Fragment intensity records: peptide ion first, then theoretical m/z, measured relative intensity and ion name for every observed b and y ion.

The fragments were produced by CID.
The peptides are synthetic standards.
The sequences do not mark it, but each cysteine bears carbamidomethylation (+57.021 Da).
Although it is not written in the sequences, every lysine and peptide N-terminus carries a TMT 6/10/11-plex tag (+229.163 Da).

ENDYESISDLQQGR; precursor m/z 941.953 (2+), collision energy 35
359.213 7 b1+
360.199 3 y3+
473.256 7 b2+
488.258 4 y4+
566.783 1 y10++
588.283 89 b3+
601.342 100 y5+
705.828 1 y12++
716.369 8 y6+
751.346 12 b4+
762.850 1 y13++
803.401 17 y7+
880.389 33 b5+
916.485 7 y8+
967.421 14 b6+
1003.517 31 y9+
1080.505 13 b7+
1132.559 10 y10+
1167.537 8 b8+
1282.564 79 b9+
1295.623 99 y11+
1395.648 9 b10+
1410.650 4 y12+
1523.706 6 b11+
1524.693 18 y13+
1651.765 2 b12+
1708.786 7 b13+

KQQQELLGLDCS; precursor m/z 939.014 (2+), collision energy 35
381.107 1 y3+
551.213 39 y5+
587.428 6 b1+
607.369 44 b6++
664.297 33 y6+
692.422 55 b8++
715.487 3 b2+
748.964 16 b9++
777.381 2 y7+
806.477 100 b10++
843.545 5 b3+
886.492 10 b11++
971.604 6 b4+
1100.646 13 b5+
1213.730 14 b6+
1326.815 13 b7+
1383.836 3 b8+
1496.920 2 b9+
1611.947 2 b10+

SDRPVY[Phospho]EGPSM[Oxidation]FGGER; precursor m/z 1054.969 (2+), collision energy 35
317.202 2 b1+
361.183 1 y3+
418.204 4 y4+
432.229 62 b2+
565.273 7 y5+
588.330 18 b3+
655.803 1 b9++
712.308 5 y6+
712.781 2 y12++
761.308 2 y13++
772.836 1 b11++
784.451 12 b5+
799.340 28 y7+
839.358 31 y14++
846.371 2 b12++
874.881 2 b13++
896.393 23 y8+
896.872 13 y15++
903.392 3 b14++
953.415 100 y9+
967.913 3 b15++
1027.481 10 b6+
1082.457 3 y10+
1156.524 36 b7+
1213.545 6 b8+
1310.598 1 b9+
1325.487 6 y11+
1397.630 1 b10+
1424.555 5 y12+
1521.608 19 y13+
1544.665 2 b11+
1677.709 37 y14+
1691.734 3 b12+
1748.755 2 b13+
1792.736 1 y15+
1805.777 2 b14+
1934.819 10 b15+

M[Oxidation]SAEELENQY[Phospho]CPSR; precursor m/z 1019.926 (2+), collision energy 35
359.204 59 y3+
377.206 35 b1+
464.238 9 b2+
502.686 5 y7++
519.234 40 y4+
535.275 22 b3+
567.208 4 y8++
623.750 3 y9++
664.317 39 b4+
688.271 8 y10++
752.792 4 y11++
762.264 43 y5+
788.311 13 y12++
793.360 53 b5+
831.827 12 y13++
890.323 25 y6+
906.444 60 b6+
1004.366 100 y7+
1035.487 59 b7+
1133.408 33 y8+
1149.530 45 b8+
1246.492 68 y9+
1277.588 37 b9+
1375.535 36 y10+
1504.577 21 y11+
1520.618 35 b10+
1575.615 20 y12+
1662.646 54 y13+
1680.648 20 b11+
1777.701 3 b12+
1864.733 14 b13+

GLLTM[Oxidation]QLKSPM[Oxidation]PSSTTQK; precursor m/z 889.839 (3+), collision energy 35
680.425 100 b8++
723.941 100 b9++
845.985 50 b11++
880.494 100 y6+
977.547 100 y7+
1221.635 50 y9+

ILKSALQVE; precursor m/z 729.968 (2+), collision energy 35
343.254 3 b1+
450.818 4 b4++
456.338 2 b2+
486.336 12 b5++
542.878 19 b6++
606.908 100 b7++
656.442 55 b8++
813.596 3 b3+
900.628 1 b4+
971.665 3 b5+
1003.599 3 y7+
1084.749 6 b6+
1116.683 6 y8+
1212.808 1 b7+

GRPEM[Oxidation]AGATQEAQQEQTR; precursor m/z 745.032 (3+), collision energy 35
404.225 25 y3+
622.816 25 b10++
661.326 25 y5+
687.338 100 b11++
709.337 50 y13++
722.856 100 b12++
786.885 25 b13++
789.385 25 y6+
850.915 25 b14++
860.422 75 y7+
989.465 50 y8+

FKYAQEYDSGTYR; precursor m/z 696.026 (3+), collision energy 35
338.182 1 y2+
349.659 1 y6++
367.752 7 b2++
377.239 3 b1+
449.284 10 b3++
484.802 19 b4++
496.251 3 y4+
548.831 18 b5++
583.283 91 y5+
613.353 35 b6++
676.791 1 y11++
734.497 1 b2+
752.398 100 b8++
795.914 7 b9++
824.425 6 b10++
855.420 10 y12++
861.374 19 y7+
874.948 15 b11++
897.560 1 b3+
956.480 13 b12++
968.597 2 b4+
990.416 6 y8+
1096.656 1 b5+
1118.475 5 y9+
1189.512 4 y10+
1352.575 3 y11+

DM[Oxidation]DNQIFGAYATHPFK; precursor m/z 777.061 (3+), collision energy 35
310.702 2 y3++
345.197 2 b1+
376.276 10 y1+
429.755 2 y5++
607.260 7 b3+
620.397 100 y3+
684.369 3 y10++
721.302 2 b4+
740.911 3 y11++
849.361 7 b5+
855.393 19 b13++
858.503 10 y5+
861.962 5 y13++
929.541 5 y6+
962.445 10 b6+
977.454 2 b15++
1092.604 3 y7+
1109.513 5 b7+
1220.662 2 y9+
1237.572 7 b9+
1400.635 3 b10+
1471.672 3 b11+
1572.720 5 b12+

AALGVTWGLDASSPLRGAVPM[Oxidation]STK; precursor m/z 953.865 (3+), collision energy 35
542.350 14 b4+
641.418 29 b5+
742.466 14 b6+
744.924 29 y12++
808.444 29 y5+
823.958 100 y14++
913.012 29 b16++
977.041 14 b18++
1026.576 57 b19++
1059.564 14 y18++
1110.088 29 y19++
1188.133 43 y21++
1213.678 71 b10+
1244.675 14 y22++

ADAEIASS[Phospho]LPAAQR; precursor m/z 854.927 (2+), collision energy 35
301.207 3 b1+
374.215 2 y3+
416.234 19 b2+
445.252 2 y4+
487.271 5 b3+
490.732 2 y9++
542.305 33 y5+
547.274 2 y10++
616.314 11 b4+
647.314 2 y12++
655.389 26 y6+
704.827 2 y13++
729.398 15 b5+
800.435 24 b6+
822.387 100 y7+
887.467 8 b7+
909.419 2 y8+
980.456 6 y9+
1093.540 5 y10+
1167.550 1 b9+
1222.583 2 y11+
1293.620 8 y12+
1335.640 2 b11+
1406.677 2 b12+
1408.647 2 y13+
1534.735 3 b13+

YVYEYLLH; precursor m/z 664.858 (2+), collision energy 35
269.161 11 y2+
382.245 3 y3+
393.234 3 b1+
492.302 3 b2+
545.308 9 y4+
655.365 21 b3+
784.408 28 b4+
837.414 2 y6+
936.483 1 y7+
947.471 37 b5+
1060.555 66 b6+
1173.639 100 b7+

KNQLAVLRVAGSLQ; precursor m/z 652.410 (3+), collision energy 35
260.160 6 y2+
294.218 7 b1++
351.239 15 b2++
404.214 1 y4+
415.268 46 b3++
471.790 37 y9++
475.251 2 y5+
507.309 54 y10++
556.863 48 b6++
563.851 1 y11++
574.320 3 y6+
587.428 12 b1+
613.405 11 b7++
627.880 3 y12++
684.902 2 y13++
691.456 19 b8++
701.471 3 b2+
730.421 9 y7+
740.990 11 b9++
776.509 33 b10++
805.019 21 b11++
829.530 3 b3+
843.505 13 y8+
848.535 98 b12++
905.077 100 b13++
942.573 21 y9+
1013.651 37 b5+
1112.719 2 b6+
1126.694 11 y11+
1254.753 2 y12+
1368.796 3 y13+